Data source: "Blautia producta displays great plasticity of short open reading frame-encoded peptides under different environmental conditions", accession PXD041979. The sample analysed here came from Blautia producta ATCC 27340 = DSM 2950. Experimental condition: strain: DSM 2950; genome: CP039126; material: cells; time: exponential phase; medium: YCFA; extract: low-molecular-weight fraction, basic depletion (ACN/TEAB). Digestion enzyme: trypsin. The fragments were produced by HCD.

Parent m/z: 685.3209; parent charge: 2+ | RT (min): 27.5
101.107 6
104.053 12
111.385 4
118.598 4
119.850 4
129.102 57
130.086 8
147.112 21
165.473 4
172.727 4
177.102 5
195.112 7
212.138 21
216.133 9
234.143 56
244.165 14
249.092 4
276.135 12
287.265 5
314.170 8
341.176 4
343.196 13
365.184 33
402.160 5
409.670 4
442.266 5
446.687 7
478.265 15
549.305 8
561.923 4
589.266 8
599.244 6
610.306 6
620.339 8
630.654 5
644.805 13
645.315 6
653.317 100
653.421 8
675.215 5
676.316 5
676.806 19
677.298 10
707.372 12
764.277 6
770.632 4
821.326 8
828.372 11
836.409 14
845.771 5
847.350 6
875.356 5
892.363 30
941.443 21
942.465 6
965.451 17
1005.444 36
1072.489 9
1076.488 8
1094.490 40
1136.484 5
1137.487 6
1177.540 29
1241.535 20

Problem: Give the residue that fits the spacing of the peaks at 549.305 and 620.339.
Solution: That is a gap of 71.034, so it matches alanine (A) (residue mass 71.037).

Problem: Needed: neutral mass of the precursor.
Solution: 1368.627 Da, i.e. (m/z − 1.00728) × 2.

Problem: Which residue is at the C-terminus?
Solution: Lysine [K].

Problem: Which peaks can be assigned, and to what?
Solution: 147.112 = y1 +K, 234.143 = y2 +S, 365.184 = y3 +M, 478.265 = y4 +L, 549.305 = y5 +A, 620.339 = y6 +A, 707.372 = y7 +S, 836.409 = y8 +E, 965.451 = y9 +E, 1094.490 = y10 +E, 1241.535 = y11 +M[Oxidation], 276.135 = b2 +KM[Oxidation], 821.326 = b7, 892.363 = b8 +A, 446.687 = b8(2+), 1005.444 = b9 +L, 1136.484 = b10 +M, 129.102 = y1-H2O, 130.086 = y1-NH3, 216.133 = y2-H2O, 1076.488 = y10-H2O, 212.138 = b2-CH4SO, 341.176 = b3-CH4SO, 402.160 = b7-H2O(2+), 828.372 = b8-CH4SO, 1072.489 = b10-CH4SO, 101.107 = a1, 653.317 = precursor-CH4SO(2+), 676.316 = precursor-H2O(2+), 676.806 = precursor-NH3(2+), 343.196 = internal SAAL, 104.053 = imm(M), 1137.487 = b10 13C

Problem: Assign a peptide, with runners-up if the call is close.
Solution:
1. KM[Oxidation]EEESAALMSK: 99%

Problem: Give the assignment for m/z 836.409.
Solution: You are looking at y8 at m/z 836.409, which corresponds to the last 8 residues (ESAALMSK), charge 1+.

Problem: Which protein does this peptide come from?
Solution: Nucleoid-associated protein GXM18_18080 (GXM18_18080, A0ABX6JAV8), residues 93 to 104.

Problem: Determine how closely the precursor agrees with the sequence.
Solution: The calculated value is m/z 685.3205, and the resulting error is +0.5 ppm.

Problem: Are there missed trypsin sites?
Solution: The sequence shows 1: after K1.